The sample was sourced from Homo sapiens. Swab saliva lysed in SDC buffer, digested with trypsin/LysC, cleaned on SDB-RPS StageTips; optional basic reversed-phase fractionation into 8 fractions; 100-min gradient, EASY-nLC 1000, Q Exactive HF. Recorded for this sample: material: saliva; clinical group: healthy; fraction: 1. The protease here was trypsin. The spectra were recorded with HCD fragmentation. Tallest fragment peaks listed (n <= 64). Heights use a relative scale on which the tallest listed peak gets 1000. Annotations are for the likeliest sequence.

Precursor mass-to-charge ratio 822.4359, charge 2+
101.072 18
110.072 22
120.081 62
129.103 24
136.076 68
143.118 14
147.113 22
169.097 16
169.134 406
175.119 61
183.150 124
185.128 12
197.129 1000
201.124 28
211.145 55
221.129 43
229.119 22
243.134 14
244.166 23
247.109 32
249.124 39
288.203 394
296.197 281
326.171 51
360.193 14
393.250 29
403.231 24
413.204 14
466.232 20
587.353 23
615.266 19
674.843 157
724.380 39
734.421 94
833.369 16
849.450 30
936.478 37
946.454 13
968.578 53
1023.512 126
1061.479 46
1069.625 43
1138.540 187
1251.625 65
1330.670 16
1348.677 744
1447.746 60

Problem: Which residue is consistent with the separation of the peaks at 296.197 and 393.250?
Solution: Measured gap 97.053 versus residue mass 97.053: a match to proline (P).

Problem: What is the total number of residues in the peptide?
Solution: Number of residues: 15.

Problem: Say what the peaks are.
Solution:
* 120.081 = immonium F
* 169.134 = a2
* 175.119 = y1
* 183.150 = int PI-CO
* 185.128 = int AL
* 197.129 = b2
* 201.124 = int ID-CO
* 211.145 = int PI
* 229.119 = int ID
* 288.203 = y2
* 296.197 = b3
* 326.171 = int PID
* 393.250 = b4
* 403.231 = y3
* 413.204 = int PIDS
* 587.353 = y5
* 615.266 = int PIDSSD
* 674.843 = y12++
* 724.380 = y13++
* 734.421 = y6
* 849.450 = y7
* 936.478 = y8
* 1023.512 = y9
* 1138.540 = y10
* 1251.625 = y11
* 1330.670 = y12-H2O
* 1348.677 = y12
* 1447.746 = y13

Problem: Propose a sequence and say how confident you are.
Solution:
  PVVPIDSSDFALDIR (prob. 99%)

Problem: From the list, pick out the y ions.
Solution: y1, y2, y3, y5, y6, y7, y8, y9, y10, y11, y12 and y13.

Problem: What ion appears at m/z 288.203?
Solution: m/z 288.203: y2, the last 2 residues (IR), charge 1+.

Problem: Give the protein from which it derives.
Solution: Peptidyl-glycine alpha-amidating monooxygenase (PAM, P19021), residues 48 to 62.